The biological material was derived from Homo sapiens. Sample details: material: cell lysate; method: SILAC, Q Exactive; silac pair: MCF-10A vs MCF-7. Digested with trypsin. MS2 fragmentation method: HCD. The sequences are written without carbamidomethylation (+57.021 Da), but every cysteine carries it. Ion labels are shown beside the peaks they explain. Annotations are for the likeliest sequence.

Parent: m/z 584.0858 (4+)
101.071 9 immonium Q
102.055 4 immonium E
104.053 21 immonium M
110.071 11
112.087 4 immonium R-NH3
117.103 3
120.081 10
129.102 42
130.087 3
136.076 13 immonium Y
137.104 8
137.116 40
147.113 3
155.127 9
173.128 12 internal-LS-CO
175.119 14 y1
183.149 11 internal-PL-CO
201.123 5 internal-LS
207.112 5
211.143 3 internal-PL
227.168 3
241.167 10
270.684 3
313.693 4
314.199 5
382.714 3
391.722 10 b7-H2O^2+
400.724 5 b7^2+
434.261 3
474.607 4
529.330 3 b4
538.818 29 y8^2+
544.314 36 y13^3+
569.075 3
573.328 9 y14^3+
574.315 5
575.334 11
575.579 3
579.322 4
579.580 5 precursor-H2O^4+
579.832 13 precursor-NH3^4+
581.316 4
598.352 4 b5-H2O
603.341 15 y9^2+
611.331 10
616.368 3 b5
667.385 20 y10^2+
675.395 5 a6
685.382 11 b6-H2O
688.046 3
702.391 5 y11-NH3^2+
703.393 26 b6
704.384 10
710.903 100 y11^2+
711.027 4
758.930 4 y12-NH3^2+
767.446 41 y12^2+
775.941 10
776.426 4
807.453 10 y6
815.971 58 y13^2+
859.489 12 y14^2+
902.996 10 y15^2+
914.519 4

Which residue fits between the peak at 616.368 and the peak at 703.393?
Measured gap 87.025 versus residue mass 87.032: a match to serine (S).

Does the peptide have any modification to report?
No modification to report.

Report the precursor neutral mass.
Evaluating 4 × (m/z − 1.00728) gives 2332.314 Da.

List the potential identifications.
RKIMSSPLSKELRQKYNVR (confidence 0.99)

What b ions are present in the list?
b4, b5, b6 and b7.

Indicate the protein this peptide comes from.
Ribosomal protein uL24-like (RPL26L1, Q9UNX3), residues 27 to 45 (shared; other genes: 1).

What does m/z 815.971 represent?
Assignment for m/z 815.971: y13^2+, i.e. the last 13 residues (PLSKELRQKYNVR), charge 2+.